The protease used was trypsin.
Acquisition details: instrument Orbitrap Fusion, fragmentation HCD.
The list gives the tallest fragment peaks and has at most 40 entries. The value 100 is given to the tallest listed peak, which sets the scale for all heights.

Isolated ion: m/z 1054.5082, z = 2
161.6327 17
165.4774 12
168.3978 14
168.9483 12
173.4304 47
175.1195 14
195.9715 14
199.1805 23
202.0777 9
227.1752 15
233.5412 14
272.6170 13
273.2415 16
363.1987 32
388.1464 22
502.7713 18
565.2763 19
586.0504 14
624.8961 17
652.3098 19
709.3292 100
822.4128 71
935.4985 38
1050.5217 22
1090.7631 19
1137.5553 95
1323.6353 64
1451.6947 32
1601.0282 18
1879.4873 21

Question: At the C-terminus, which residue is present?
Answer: Residue: arginine (R).

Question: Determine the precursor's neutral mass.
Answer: Result 2107.002 Da; calc: (m/z − 1.00728) × 2.

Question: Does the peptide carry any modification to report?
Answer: No, none to report.

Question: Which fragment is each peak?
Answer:
175.1195	y1
199.1805	a2
227.1752	b2
363.1987	y3
388.1464	int SGDQ
565.2763	y5
652.3098	y6
709.3292	y7
822.4128	y8
935.4985	y9
1050.5217	y10
1137.5553	y11
1323.6353	y12
1451.6947	y13

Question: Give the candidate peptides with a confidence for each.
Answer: ILGNSGDQWSDLLGSAMSTR (0.99)

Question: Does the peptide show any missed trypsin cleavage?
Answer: No missed sites.